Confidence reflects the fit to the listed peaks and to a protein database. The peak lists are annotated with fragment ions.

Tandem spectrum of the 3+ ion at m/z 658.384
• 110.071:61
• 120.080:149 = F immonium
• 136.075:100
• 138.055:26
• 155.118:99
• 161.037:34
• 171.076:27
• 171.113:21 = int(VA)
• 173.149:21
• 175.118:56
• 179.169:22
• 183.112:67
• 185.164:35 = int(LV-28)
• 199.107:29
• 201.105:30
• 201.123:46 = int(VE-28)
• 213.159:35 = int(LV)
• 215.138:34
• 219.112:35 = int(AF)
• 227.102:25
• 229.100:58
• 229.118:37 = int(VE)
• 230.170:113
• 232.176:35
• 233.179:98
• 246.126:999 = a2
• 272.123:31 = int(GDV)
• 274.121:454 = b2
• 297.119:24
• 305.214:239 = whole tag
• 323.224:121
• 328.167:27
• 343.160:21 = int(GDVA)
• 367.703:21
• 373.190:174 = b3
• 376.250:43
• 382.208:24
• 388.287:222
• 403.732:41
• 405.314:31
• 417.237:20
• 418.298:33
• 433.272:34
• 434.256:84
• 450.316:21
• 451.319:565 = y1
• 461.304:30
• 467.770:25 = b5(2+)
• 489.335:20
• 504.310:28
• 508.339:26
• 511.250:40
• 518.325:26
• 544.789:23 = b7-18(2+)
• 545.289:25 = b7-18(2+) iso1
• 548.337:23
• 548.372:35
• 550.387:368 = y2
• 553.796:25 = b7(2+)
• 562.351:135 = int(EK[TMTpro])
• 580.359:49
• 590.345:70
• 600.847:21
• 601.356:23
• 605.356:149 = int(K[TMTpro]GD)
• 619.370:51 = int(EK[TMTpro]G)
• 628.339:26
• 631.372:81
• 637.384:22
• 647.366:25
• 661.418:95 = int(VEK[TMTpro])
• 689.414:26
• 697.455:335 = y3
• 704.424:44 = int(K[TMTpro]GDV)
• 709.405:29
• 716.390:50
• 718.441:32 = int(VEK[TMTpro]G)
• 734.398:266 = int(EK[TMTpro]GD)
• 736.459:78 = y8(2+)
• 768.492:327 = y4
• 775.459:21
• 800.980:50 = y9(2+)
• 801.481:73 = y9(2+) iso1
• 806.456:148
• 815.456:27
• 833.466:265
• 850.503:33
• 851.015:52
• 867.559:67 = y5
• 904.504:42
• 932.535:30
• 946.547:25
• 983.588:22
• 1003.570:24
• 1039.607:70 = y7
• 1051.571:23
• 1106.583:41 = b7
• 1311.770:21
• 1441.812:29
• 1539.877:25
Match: C[Carbamidomethyl]LVEK[TMTpro]GDVAFVK[TMTpro]
Reliability: 99%
Explained intensity: 62%
Precursor neutral mass: 1972.130 Da

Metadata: Sample source (organism): Homo sapiens. Digestion enzyme: trypsin. Acquisition details: instrument Orbitrap Exploris 480, fragmentation HCD.